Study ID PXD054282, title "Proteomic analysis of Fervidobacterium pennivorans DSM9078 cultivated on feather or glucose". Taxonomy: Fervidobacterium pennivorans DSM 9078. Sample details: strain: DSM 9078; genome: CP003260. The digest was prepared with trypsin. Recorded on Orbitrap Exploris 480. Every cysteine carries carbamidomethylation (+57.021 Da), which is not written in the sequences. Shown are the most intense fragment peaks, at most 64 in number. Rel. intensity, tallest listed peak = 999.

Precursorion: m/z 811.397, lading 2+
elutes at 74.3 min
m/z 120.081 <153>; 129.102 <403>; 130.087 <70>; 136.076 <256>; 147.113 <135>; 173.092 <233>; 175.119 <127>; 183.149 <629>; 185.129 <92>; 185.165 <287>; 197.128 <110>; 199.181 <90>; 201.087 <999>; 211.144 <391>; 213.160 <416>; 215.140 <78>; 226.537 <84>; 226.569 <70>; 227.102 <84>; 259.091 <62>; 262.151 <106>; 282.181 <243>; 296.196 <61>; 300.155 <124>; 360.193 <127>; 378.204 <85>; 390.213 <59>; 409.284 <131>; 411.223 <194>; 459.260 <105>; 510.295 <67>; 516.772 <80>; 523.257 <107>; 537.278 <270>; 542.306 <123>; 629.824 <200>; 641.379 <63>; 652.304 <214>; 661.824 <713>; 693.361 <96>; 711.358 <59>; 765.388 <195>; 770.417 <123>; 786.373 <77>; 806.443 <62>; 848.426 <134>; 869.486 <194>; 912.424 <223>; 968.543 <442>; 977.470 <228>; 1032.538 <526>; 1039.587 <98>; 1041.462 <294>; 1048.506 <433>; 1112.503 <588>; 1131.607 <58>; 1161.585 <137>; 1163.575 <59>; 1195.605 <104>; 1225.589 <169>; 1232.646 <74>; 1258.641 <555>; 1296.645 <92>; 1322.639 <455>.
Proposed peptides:
* AEVPLAEM[+15.9949]LDFQSR, 99%
Modifications: oxidation on M8 | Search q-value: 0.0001 | Protein match: Elongation factor G (Ferpe_0029, H9U9J8) | Species: Fervidobacterium pennivorans | Neutral mass: 1620.779 Da
Assigned peaks: 120.081 is imm(F), 173.092 is a2, 175.119 is y1, 201.087 is b2, 262.151 is y2, 282.181 is int PLA, 300.155 is b3, 390.213 is y3, 411.223 is int PLAE, 510.295 is b5, 537.278 is y4, 629.824 is y11-CH4SO²⁺, 652.304 is y5, 661.824 is y11²⁺, 711.358 is y12²⁺, 765.388 is y6, 848.426 is y7-CH4SO, 912.424 is y7, 977.470 is y8-CH4SO, 1041.462 is y8, 1048.506 is y9-CH4SO, 1112.503 is y9, 1161.585 is y10-CH4SO, 1225.589 is y10, 1258.641 is y11-CH4SO, 1322.639 is y11
Probably mixed in: LVITYPEIAVM[+15.9949]QTK, 2+, precursor 811.45. Ions: 147.113 is y1, 213.160 is b2, 523.257 is y4, 693.361 is y6, 806.443 is y7, 1032.538 is y9, 1195.605 is y10, 1296.645 is y11